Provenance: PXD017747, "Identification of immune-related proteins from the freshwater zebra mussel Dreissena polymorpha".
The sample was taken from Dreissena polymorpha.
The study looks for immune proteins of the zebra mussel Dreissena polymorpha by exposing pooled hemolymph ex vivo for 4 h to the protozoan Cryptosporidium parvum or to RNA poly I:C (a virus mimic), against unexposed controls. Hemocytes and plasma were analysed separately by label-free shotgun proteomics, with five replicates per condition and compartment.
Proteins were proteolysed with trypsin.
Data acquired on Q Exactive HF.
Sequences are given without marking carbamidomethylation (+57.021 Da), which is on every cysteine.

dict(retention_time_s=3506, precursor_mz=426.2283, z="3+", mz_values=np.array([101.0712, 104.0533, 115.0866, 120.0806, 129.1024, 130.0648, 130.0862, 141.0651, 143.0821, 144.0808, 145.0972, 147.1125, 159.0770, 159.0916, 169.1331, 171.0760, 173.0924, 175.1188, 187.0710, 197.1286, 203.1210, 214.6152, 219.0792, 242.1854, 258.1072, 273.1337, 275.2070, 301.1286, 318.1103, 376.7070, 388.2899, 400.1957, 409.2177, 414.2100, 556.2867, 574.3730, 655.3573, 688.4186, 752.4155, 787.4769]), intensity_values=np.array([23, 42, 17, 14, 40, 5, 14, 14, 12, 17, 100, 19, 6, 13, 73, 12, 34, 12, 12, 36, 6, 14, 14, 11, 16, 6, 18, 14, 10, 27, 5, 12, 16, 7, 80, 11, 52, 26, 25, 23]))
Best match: TAADMVNWLKK [firm]
Mods: none
Monoisotopic mass: 1275.6645 Da
Mass error: -1.2 ppm
Explained intensity: 43%
Bonds covered: 7 of 10
Source protein: Protein disulfide-isomerase (DPMN_032325, A0A9D4M3R1)
Annotated peaks: 147.1125: y1, 275.2070: y2, 388.2899: y3, 574.3730: y4, 688.4186: y5, 787.4769: y6, 173.0924: b2, 129.1024: y1-H2O, 130.0862: y1-NH3, 145.0972: a2, 258.1072: int(AAD), 318.1103: int(ADM), 400.1957: int(VNW), 414.2100: int(NWL), 104.0533: imm(M), 159.0916: imm(W)